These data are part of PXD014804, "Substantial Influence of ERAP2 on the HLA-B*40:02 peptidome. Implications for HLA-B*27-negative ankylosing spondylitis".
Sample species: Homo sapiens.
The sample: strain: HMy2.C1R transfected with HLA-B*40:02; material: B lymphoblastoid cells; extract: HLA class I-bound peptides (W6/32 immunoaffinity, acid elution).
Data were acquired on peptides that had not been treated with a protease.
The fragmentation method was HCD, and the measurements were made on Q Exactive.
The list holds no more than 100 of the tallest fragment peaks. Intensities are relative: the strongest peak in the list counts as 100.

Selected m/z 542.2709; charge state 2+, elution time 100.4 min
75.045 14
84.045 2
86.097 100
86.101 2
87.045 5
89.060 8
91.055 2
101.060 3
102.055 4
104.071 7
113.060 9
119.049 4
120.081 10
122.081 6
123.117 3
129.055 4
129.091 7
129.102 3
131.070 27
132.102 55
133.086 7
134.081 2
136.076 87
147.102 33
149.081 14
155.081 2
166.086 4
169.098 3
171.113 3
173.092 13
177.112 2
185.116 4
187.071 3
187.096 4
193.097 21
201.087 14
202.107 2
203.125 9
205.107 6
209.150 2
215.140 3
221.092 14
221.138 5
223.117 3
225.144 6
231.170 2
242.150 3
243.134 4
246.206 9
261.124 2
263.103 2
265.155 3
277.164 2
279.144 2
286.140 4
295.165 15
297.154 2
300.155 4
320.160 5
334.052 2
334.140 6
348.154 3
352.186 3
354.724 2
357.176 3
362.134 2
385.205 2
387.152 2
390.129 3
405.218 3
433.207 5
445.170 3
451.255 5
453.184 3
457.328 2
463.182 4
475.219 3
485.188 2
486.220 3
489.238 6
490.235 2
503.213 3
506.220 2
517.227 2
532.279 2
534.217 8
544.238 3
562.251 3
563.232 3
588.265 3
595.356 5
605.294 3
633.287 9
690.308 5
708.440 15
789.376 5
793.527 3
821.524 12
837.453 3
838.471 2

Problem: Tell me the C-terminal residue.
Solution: L/I = leucine or isoleucine.

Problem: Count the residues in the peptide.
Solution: Residue count: 10.

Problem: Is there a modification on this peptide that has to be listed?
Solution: No, none to report.

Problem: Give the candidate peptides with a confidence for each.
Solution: AEFDAVVGYL, probability 0.99

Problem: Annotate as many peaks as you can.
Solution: 132.102: y1, 295.165: y2, 352.186: y3, 451.255: y4, 201.087: b2, 348.154: b3, 463.182: b4, 534.217: b5, 633.287: b6, 789.376: b8, 445.170: b4-H2O, 173.092: a2, 320.160: a3, 605.294: a6, 171.113: int. AV, 187.071: int. DA, 193.097: int. GY-CO, 221.092: int. GY, 263.103: int. FD, 286.140: int. DAV, 334.140: int. FDA, 385.205: int. DAVV, 433.207: int. FDAV, 84.045: imm E-H2O, 86.097: imm L/I, 102.055: imm E, 120.081: imm F, 136.076: imm Y

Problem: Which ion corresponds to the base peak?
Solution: Ion: imm L/I. m/z: 86.097. Corresponds to the immonium ion of leucine or isoleucine.

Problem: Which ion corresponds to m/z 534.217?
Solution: m/z 534.217 is identified as b5, representing the first 5 residues (AEFDA), charge 1+.

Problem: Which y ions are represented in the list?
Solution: y1, y2, y3 and y4.